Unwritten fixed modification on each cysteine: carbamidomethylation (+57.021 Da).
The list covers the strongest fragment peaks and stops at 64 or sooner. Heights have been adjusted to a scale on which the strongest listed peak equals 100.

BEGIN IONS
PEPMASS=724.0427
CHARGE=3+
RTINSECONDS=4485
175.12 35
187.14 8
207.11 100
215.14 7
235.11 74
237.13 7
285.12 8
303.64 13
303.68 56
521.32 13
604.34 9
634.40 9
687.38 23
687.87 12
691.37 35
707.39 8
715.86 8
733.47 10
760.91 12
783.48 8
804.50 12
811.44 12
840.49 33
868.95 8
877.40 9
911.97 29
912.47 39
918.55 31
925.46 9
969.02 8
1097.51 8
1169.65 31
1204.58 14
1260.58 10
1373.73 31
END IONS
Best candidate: YAISNTFGFGGHNAVLAFKR (prob. 0.99)
Modified residues: none | Chemical formula: C101H148N28O26 | Precursor mass error: -2.6 ppm | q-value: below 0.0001 | Protein: 3-oxoacyl-[acyl-carrier-protein] synthase 2 (fabF, A0AAX1K2D4) | Protein positions: 388-407 | Species: Streptococcus mutans | Order not shown by the fragments: Y1-A2, S4-N5, G8-F9, G10-H12, A17-K19
Fragment matches: 175.12 is y1+, 207.11 is a2+, 235.11 is b2+, 521.32 is y4+, 634.40 is y5+, 687.38 is y13++, 733.47 is y6+, 760.91 is y14++, 804.50 is y7+, 811.44 is y15++, 911.97 is y17++, 912.47 is y17++ iso1, 918.55 is y8+, 925.46 is b18-H2O++, 1097.51 is b11-H2O+, 1169.65 is y11+, 1373.73 is y13+

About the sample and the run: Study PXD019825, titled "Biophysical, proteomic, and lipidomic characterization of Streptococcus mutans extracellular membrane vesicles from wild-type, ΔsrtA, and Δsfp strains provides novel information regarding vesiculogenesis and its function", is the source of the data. The sample derives from Streptococcus mutans serotype C. Proteins were subjected to digestion with trypsin. The experiment used Q Exactive HF as its mass spectrometer.